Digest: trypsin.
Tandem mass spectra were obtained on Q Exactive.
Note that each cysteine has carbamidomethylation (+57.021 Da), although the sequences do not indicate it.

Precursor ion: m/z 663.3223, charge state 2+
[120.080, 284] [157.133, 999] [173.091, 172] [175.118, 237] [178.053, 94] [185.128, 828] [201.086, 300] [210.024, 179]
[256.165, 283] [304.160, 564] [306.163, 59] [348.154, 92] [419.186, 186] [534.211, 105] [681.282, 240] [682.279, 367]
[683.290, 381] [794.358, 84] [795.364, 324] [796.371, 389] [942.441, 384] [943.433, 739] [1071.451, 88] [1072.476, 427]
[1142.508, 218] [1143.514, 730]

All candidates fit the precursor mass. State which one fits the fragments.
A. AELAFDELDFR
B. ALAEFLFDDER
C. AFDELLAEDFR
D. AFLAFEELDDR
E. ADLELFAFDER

Best fit: B

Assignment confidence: secure
Ions assigned: 120.08 is Imm-F, 157.13 is a2, 173.09 is int(AE-CO), 175.12 is y1, 185.13 is b2, 201.09 is int(AE), 256.17 is b3, 304.16 is y2, 348.15 is int(AEF), 419.19 is y3, 534.21 is y4, 681.28 is y5, 794.36 is y6